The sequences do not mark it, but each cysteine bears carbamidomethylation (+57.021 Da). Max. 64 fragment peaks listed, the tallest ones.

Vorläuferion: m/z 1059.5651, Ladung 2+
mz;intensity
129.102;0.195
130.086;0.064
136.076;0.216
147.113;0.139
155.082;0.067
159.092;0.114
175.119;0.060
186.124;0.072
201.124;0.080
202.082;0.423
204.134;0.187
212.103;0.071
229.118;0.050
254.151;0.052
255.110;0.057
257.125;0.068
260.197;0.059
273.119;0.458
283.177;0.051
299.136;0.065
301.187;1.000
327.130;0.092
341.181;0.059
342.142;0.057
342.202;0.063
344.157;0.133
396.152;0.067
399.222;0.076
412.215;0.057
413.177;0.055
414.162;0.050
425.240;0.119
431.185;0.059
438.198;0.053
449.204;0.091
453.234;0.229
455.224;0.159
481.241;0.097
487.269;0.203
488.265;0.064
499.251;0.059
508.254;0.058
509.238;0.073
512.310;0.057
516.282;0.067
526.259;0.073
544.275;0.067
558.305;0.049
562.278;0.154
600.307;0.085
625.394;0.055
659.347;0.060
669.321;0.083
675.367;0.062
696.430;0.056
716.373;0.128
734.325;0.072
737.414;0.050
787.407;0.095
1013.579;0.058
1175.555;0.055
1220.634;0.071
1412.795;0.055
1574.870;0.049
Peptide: SNAASLYGLDILLAGTAWPGK, probability 99%
Mods: none
Calculated monoisotopic mass: 2117.1157 Da
Bond coverage: 14 of 20
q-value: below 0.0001
Source protein: Probable 4-deoxy-4-formamido-L-arabinose-phosphoundecaprenol deformylase ArnD (arnD, B4ETL8)
Location: 64-84
Precursor neutral mass: 2117.116 Da
Residues the ladder does not order: S1-N2, Y7-I11
Annotation:
y1	147.113
y2	204.134
y3	301.187
y4	487.269
y5	558.305
y6	659.347
y7	716.373
y8	787.407
y10	1013.579
y15	1574.870
b2	202.082
b3	273.119
b4	344.157
b5	431.185
b6	544.275
y1-H2O	129.102
y1-NH3	130.086
y2-H2O	186.124
y3-H2O	283.177
b3-H2O	255.110
b4-NH3	327.130
b5-H2O	413.177
b5-NH3	414.162
b6-H2O	526.259
a6	516.282
PG internal	155.082
SL internal	201.124
LD internal	229.118
NAA internal	257.125
LDI internal	342.202
GLDI internal	399.222
YGLD internal	449.204
imm(Y)	136.076
imm(W)	159.092

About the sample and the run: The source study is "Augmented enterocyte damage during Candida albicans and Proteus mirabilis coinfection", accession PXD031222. Organisms in this study: Candida albicans and Proteus mirabilis HI4320. The study asks why coinfection of enterocytes with Candida albicans and Proteus mirabilis causes more host cell damage than either microbe alone. For proteomics, P. mirabilis was grown in plain cell culture medium (KBM) or in Candida-conditioned KBM (CCM) for 5 h. Bacterial pellets (proteome) and supernatants (secretome) were analysed to compare hemolysin HpmA abundance. The sample: strain: HI4320; medium: KBM cell culture medium; treatment: none (unconditioned medium); time: 5 h. The proteins were cleaved with trypsin. What were the spectra measured on? Q Exactive HF.